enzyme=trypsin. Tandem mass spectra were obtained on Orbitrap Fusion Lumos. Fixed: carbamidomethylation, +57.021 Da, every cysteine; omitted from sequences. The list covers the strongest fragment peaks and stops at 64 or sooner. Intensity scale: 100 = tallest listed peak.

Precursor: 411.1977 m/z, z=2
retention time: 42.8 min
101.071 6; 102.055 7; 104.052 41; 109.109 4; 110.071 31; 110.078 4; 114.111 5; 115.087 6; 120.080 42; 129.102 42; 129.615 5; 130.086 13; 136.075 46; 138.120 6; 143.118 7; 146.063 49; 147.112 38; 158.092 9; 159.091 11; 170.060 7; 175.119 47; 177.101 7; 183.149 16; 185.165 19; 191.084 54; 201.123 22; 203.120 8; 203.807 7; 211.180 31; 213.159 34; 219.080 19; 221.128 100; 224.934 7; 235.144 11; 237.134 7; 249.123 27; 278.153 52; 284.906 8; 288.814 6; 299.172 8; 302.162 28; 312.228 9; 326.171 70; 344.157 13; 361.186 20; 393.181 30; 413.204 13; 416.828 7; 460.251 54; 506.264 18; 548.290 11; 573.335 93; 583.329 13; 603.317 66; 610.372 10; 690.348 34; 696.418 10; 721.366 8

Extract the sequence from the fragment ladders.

The uncharged mass of the precursor at m/z 411.1977 (2+) is 820.381 Da.

Series: y; read from: C-terminus; start: water plus a proton (19.018):
y1 147.112: +128.094 = K
y2 278.153: +131.041 = M
y3 393.181: +115.028 = D
y4 506.264: +113.083 = L/I
y5 603.317: +97.053 = P
y6 690.348: +87.031 = S
Last y ion to MH+: 131.04 = M

The matched sequence, MSPLDMK, has a theoretical mass of 820.382 Da. Caveat: nothing in these steps tells L from I.

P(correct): 0.99
Assigned peaks: 104.052 imm. M, 129.102 y1-H2O, 130.086 y1-NH3, 147.112 y1, 191.084 a2, 219.080 b2, 278.153 y2, 302.162 y5^2+, 326.171 int. PLD, 393.181 y3, 413.204 int. SPLD, 506.264 y4, 603.317 y5, 690.348 y6